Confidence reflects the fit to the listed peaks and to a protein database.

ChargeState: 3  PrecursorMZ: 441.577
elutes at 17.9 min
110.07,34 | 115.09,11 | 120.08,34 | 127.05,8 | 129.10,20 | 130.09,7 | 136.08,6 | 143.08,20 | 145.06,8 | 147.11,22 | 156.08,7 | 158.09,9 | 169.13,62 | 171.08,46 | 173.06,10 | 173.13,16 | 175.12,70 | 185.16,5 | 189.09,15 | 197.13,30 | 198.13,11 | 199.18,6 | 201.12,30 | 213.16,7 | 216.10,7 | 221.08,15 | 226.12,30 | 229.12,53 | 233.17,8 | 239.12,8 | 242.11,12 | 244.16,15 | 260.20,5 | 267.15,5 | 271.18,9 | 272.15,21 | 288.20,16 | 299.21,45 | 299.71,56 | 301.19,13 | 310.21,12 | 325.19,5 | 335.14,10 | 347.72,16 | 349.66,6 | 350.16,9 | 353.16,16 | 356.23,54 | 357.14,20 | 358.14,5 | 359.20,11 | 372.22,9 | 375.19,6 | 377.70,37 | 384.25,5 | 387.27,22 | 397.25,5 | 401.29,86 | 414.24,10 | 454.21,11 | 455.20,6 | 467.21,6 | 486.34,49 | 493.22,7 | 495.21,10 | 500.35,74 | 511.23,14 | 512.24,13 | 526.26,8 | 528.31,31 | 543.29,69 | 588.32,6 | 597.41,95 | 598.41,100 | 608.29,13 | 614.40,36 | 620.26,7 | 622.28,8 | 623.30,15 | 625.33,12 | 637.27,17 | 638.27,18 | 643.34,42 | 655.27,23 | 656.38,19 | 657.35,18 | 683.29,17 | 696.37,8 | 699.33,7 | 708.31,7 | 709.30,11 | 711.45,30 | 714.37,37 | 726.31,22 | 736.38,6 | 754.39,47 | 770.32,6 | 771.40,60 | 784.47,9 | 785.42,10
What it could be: {"SQHTGSGAPVLLR": 0.99}
Mods: none | Cleavages seen: 10 of 12 | Source protein: Persulfide dioxygenase ETHE1, mitochondrial (ETHE1, Q3T094) | Taxon: Bos taurus | Precursor neutral mass: 1321.709 Da | Cleavage: one end was not made by the enzyme
Fragment matches: [(597.41, "y(5)"), (401.29, "y(3)"), (500.35, "y(4)"), (175.12, "y(1)"), (299.21, "y(5)^2"), (110.07, "imm H"), (226.12, "internal GAP"), (655.27, "b(7)"), (726.31, "b(8)"), (637.27, "b(7)-18"), (288.20, "y(2)"), (353.16, "b(3)"), (511.23, "b(5)"), (310.21, "internal PVL"), (454.21, "b(4)"), (335.14, "b(3)-18"), (158.09, "y(1)-17"), (271.18, "y(2)-17"), (216.10, "b(2)"), (708.31, "b(8)-18"), (493.22, "b(5)-18"), (325.19, "internal GAPV")]

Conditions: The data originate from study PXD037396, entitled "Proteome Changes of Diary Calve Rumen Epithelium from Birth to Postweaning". The sample analysed here came from Bos taurus. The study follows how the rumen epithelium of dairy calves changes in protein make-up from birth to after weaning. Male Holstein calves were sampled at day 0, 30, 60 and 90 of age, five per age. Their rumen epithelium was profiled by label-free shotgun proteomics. The sample: strain: Holstein; material: rumen epithelium. Digested with trypsin. Instrument: Q Exactive HF, HCD.